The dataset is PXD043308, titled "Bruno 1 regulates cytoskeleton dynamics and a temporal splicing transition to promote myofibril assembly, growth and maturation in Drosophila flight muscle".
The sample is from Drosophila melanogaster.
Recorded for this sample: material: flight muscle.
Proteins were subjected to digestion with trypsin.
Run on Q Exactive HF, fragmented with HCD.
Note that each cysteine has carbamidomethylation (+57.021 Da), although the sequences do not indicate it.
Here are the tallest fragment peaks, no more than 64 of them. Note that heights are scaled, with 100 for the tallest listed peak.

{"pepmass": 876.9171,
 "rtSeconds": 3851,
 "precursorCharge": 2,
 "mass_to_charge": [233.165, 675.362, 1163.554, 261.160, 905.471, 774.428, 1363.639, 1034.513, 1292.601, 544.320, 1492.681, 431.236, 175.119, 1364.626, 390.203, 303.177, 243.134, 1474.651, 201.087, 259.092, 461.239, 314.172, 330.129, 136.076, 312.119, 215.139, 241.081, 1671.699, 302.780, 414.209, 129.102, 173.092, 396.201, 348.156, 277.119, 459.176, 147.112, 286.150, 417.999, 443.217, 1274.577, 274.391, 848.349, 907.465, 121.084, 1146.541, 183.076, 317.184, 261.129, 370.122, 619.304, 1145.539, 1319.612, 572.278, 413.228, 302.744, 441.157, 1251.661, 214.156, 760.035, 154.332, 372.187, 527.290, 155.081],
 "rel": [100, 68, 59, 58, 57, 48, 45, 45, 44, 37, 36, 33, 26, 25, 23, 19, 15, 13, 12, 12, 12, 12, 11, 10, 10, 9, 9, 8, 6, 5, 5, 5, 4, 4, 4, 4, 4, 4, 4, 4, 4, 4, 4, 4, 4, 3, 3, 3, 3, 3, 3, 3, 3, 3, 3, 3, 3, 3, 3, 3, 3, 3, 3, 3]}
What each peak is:
175.119,y1+
303.177,y2+
431.236,y3+
544.320,y4+
675.362,y5+
774.428,y6+
905.471,y7+
1034.513,y8+
1163.554,y9+
1292.601,y10+
1363.639,y11+
1492.681,y12+
261.160,b2+
390.203,b3+
461.239,b4+
286.150,y2-NH3+
413.228,y3-H2O+
414.209,y3-NH3+
527.290,y4-NH3+
1145.539,y9-H2O+
1274.577,y10-H2O+
572.278,b5-H2O+
233.165,a2+
173.092,internal-EA-CO
183.076,internal-EA-H2O
201.087,internal-EA
215.139,internal-LE-CO
241.081,internal-EE-H2O
243.134,internal-LE
259.092,internal-EE
312.119,internal-EAE-H2O
314.172,internal-LEA
330.129,internal-EAE
443.217,internal-LEAE
1146.541,y9-H2O+ 13C
Candidate: FLEAEEEMVMLQQR, 99%
Formula: C75H121N19O25S2 | Calculated monoisotopic mass: 1751.8222 Da | Share of listed intensity explained: 85% | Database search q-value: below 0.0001 | Protein: Limpet, isoform K (Lmpt, Q7KUQ6) | Order taken from the database: F1-L2